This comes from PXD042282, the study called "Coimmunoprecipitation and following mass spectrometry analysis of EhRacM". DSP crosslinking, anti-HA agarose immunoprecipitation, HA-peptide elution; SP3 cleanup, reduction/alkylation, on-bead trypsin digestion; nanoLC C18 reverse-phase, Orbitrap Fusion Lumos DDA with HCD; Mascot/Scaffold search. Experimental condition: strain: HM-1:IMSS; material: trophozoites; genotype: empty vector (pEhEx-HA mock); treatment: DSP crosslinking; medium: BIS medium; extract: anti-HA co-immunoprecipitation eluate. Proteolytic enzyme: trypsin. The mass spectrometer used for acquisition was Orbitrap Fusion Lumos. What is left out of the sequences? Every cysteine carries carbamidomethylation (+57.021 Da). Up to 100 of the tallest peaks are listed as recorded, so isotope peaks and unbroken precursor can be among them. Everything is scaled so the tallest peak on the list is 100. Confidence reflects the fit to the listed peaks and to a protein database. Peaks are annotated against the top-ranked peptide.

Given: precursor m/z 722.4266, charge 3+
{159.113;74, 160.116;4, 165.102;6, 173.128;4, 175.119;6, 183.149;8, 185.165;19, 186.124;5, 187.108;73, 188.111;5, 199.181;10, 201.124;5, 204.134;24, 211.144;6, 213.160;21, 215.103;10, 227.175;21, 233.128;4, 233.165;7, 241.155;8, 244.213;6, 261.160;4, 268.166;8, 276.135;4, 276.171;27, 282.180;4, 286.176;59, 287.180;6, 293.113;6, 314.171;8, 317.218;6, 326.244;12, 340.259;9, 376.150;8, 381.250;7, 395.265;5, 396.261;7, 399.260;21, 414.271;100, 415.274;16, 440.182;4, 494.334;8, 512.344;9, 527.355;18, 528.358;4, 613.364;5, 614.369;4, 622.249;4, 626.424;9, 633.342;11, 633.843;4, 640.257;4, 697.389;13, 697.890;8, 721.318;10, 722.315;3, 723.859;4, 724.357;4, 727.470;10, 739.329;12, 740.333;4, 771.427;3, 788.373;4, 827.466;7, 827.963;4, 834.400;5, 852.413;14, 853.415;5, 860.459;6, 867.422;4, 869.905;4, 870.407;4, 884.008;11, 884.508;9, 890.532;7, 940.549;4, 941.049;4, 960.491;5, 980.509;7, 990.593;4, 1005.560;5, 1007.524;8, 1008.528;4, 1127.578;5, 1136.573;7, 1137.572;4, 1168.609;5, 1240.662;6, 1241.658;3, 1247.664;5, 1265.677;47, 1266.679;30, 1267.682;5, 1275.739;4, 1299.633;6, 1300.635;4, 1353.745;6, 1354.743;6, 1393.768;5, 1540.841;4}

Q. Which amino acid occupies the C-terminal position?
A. Residue: lysine (K).

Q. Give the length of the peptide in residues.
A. Residues: 19.

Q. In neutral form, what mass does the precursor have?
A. Take the m/z, subtract 1.00728, multiply what remains by 3, and you get 2164.258 Da.

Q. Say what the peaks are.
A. 414.27 [y4] | 159.11 [y3^2] | 187.11 [b2] | 286.18 [b3] | 1265.68 [y11] | 1266.68 [y11 M+1] | 276.17 [int(FK)] | 204.13 [y2] | 213.16 [int(VL)] | 399.26 [b4] | 227.18 [int(LL)] | 185.17 [int(VL-28)] | 527.36 [y5] | 415.27 [y4 M+1] | 697.39 [y12^2] | 739.33 [int(PYDYTV)] | 326.24 [int(VLL)] | 884.01 [y15^2] | 633.34 [y11^2] | 727.47 [y7] | 199.18 [int(LL-28)] | 340.26 [int(LLL)] | 512.34 [b5] | 626.42 [y6] | 884.51 [y15^2 M+1] | 376.15 [int(PYD)] | 697.89 [y12^2 M+1] | 268.17 [b3-18] | 494.33 [b5-18] | 183.15 [int(IP-28)] | 827.47 [y14^2] | 381.25 [b4-18] | 396.26 [y4-18] | 233.17 [int(LF-28)] | 890.53 [y8] | 211.14 [int(IP)] | 317.22 [y3] | 287.18 [b3 M+1] | 1005.56 [y9] | 188.11 [b2 M+1] | 1267.68 [y11 M+2] | 201.12 [int(TV)] | 1393.77 [y12] | 186.12 [y2-18] | 1247.66 [y11-18] | 528.36 [y5 M+1] | 1275.74 [b11] | 940.55 [y16^2] | 941.05 [y16^2 M+1] | 633.84 [y11^2 M+1] | 640.26 [int(PYDYT)] | 740.33 [int(PYDYTV) M+1] | 173.13 [int(TV-28)] | 261.16 [int(LF)] | 1540.84 [y13] | 827.96 [y14^2 M+1]

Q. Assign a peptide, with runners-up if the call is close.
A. SVVLLLFKPYDYTVIPLGK, 0.99